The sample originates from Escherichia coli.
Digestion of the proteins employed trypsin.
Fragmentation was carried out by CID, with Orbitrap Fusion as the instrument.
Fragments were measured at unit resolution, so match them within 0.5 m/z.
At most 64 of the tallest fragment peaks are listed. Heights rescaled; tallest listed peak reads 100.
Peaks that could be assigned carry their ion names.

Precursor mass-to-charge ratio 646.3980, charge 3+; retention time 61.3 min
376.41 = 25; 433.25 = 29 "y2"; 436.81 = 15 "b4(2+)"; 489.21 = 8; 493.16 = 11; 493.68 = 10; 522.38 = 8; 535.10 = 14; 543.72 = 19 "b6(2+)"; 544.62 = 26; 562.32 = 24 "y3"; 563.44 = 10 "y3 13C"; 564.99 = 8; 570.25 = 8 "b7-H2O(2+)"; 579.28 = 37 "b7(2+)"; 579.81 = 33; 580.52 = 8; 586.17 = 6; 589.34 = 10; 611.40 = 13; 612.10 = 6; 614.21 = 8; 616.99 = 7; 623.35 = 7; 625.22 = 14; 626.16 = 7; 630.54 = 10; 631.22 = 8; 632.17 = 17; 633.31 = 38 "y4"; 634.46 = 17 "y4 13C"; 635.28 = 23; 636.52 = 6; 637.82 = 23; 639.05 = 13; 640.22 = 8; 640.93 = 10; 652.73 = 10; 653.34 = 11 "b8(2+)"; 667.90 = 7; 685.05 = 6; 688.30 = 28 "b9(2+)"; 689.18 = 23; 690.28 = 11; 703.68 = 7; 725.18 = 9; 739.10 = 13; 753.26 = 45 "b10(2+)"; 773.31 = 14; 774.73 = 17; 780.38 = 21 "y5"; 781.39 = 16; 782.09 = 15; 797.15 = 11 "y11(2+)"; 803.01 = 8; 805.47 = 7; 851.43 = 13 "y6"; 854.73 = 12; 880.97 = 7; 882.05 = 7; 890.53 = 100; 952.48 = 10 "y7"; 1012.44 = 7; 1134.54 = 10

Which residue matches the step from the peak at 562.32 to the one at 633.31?
The step is 70.99; alanine (A) has residue mass 71.04 and matches it.

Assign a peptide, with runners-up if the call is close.
[TMT6plex]-DK[TMT6plex]GLLTAFAEGK[TMT6plex] [high, 99%]

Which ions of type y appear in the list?
y2, y3, y4, y5, y6, y7 and y11.

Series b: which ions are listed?
b4, b6, b7, b8, b9 and b10.